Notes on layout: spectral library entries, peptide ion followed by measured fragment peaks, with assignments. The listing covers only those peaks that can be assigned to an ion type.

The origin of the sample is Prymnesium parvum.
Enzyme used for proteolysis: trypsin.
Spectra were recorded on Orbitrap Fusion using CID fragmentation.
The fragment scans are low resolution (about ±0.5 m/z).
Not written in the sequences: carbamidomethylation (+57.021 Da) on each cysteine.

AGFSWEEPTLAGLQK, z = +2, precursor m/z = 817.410
388.2, int 172 [y3+]
445.4, int 192 [y4+]
498.3, int 537 [y5-H2O+]
499.1, int 223 [y5-H2O+ isotope]
516.2, int 125 [y5+]
531.2, int 186 [b5-H2O+]
549.4, int 121 [b5+]
660.4, int 101 [b6-H2O+]
678.3, int 115 [b6+]
807.4, int 274 [b7+]
808.5, int 375 [precursor-H2O++]
827.5, int 999 [y8+]
956.6, int 434 [y9+]
987.6, int 144 [b9-H2O+]
1085.5, int 450 [y10+]
1189.6, int 108 [b11+]
1271.7, int 204 [y11+]
Assignment confidence: high